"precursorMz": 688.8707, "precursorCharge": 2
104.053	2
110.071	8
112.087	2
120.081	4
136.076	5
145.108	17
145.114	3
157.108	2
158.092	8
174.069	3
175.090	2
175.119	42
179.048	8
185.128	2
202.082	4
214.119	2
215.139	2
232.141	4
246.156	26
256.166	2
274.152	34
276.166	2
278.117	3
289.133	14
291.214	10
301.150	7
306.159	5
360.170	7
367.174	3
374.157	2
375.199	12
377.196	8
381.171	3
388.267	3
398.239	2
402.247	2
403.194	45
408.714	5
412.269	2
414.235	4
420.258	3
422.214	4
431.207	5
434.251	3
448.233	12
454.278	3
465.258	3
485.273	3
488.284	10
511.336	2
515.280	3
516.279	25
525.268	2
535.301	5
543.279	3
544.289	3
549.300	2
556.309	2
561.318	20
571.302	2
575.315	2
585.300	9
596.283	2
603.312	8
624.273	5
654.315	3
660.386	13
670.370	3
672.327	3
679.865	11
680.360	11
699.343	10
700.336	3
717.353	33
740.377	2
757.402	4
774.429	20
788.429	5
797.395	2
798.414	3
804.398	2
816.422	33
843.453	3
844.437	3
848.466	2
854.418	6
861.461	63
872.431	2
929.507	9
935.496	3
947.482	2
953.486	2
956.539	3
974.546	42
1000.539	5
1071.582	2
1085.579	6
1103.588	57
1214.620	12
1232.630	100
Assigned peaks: 175.12: y1 +R, 306.16: y2 +M, 377.20: y3 +A, 448.23: y4 +A, 561.32: y5 +L, 660.39: y6 +V, 774.43: y7 +N, 861.46: y8 +S, 974.55: y9 +L, 1103.59: y10 +E, 274.15: b1 +[+144.1021]-E, 403.19: b2 +E, 516.28: b3 +L, 603.31: b4 +S, 717.35: b5 +N, 816.42: b6 +V, 929.51: b7 +L, 1000.54: b8 +A, 1071.58: b9 +A, 157.11: y1-H2O, 158.09: y1-NH3, 289.13: y2-NH3, 360.17: y3-NH3, 431.21: y4-NH3, 544.29: y5-NH3, 757.40: y7-NH3, 843.45: y8-H2O, 844.44: y8-NH3, 956.54: y9-H2O, 1085.58: y10-H2O, 585.30: b4-H2O, 699.34: b5-H2O, 798.41: b6-H2O, 246.16: a1, 375.20: a2, 488.28: a3, 575.32: a4, 788.43: a6, 679.87: p-H2O²⁺, 680.36: p-NH3²⁺, 185.13: LA internal, 202.08: SN internal, 214.12: NV internal, 256.17: LAA internal, 301.15: SNV internal, 398.24: NVLA internal, 414.24: LSNV internal, 104.05: imm M, 112.09: imm R-NH3, 145.11: whole tag
Leading candidate: [+144.1021]-EELSNVLAAMR
Assignment confidence: 0.99
Modified residues: an iTRAQ 4-plex tag on the N-terminus; Monoisotopic mass: 1375.7251 Da; Error: +1.2 ppm; Intensity explained: 72%; Bonds covered: 10 of 10; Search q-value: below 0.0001; Measured neutral mass: 1375.727 Da

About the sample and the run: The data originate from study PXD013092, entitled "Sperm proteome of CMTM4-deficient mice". The sample comes from Mus musculus. Recorded for this sample: material: sperm; itraq mix: Cmtm4 knockout and wild type. The proteins had been digested by trypsin. What were the spectra measured on? Q Exactive.